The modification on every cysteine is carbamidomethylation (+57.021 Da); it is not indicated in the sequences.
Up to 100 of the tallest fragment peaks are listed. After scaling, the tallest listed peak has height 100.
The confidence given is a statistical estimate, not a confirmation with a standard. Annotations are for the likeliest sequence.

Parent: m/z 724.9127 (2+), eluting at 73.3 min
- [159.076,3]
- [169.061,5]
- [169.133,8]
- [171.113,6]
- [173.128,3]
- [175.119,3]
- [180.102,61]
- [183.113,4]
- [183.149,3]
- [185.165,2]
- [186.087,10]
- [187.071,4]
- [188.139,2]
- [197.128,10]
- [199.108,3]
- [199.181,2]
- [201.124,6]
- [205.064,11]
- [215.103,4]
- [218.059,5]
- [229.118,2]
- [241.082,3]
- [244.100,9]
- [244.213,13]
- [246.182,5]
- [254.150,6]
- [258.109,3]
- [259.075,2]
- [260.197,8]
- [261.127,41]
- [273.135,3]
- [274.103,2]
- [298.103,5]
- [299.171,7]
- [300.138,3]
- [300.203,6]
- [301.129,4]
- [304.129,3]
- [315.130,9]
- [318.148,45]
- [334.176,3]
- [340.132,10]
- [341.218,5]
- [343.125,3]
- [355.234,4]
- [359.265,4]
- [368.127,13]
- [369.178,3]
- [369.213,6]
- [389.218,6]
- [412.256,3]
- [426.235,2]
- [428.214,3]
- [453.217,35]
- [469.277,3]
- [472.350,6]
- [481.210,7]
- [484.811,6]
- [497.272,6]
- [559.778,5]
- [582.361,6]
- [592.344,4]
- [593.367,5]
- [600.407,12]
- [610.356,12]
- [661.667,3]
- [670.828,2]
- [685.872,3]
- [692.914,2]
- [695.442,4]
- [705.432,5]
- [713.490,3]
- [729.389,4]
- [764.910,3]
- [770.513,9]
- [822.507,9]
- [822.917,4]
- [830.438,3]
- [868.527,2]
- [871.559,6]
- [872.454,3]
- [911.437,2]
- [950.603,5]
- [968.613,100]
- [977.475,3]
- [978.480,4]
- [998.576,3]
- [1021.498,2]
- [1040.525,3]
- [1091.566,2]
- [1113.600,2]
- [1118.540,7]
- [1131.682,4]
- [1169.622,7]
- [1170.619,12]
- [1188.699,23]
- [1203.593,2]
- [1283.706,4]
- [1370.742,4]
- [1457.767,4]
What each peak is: [(197.13, "b2-CH4SO"), (246.18, "y2"), (254.15, "b3-CH4SO"), (261.13, "b2"), (300.14, "b3-H2O"), (318.15, "b3"), (355.23, "internal-IGAL"), (359.27, "y3"), (368.13, "internal-M(+15.99)GY"), (369.21, "internal-PTGI"), (426.24, "internal-PTGIG"), (453.22, "a4"), (472.35, "y4"), (481.21, "b4"), (484.81, "y10++"), (497.27, "internal-PTGIGA"), (600.41, "y6"), (692.91, "parent-CH4SO++"), (713.49, "y7"), (770.51, "y8"), (871.56, "y9"), (950.60, "y10-H2O"), (968.61, "y10"), (977.48, "b10"), (978.48, "b10 iso1"), (1131.68, "y11"), (1188.70, "y12")]
Call: IM(+15.99)GYPTGIGALLVK
Reliability: high
Chemical formula: C67H113N15O18S | Theoretical neutral mass: 1447.8109 Da | Error: -0.0 ppm | Cleavages seen: 10 of 13 | Protein: Molybdenum cofactor sulfurase putative (EHI_194600, C4LZX1) | Protein positions: 308-321 | Protein's organism: Entamoeba histolytica | Observed mass: 1447.811 Da | Stretches of unproven order: I1-M2, G9-A10, V13-K14
Likely also present: IGQEVDASSLGDEFKGYILK, 3+, precursor 723.71. Ions: b2 171.11, y2 260.20, b3 299.17, b4 428.21, y5 593.37, y7 868.53, y10 1169.62

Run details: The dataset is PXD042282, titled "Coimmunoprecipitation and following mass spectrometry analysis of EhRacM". This sample is of Entamoeba histolytica HM-1:IMSS origin. The study asks which proteins bind the Rho small GTPase EhRacM, a negative regulator of macropinocytosis in Entamoeba histolytica. HA-tagged EhRacM and an empty HA vector (mock) were expressed in trophozoites, crosslinked, and immunoprecipitated with anti-HA. Three independent co-IP pairs were analysed by shotgun proteomics. Conditions of this sample: strain: HM-1:IMSS; material: trophozoites; genotype: HA-EhRacM overexpression; treatment: DSP crosslinking; medium: BIS medium; extract: anti-HA co-immunoprecipitation eluate. The proteins underwent trypsin digestion. Measurements were performed with Orbitrap Fusion Lumos as the instrument.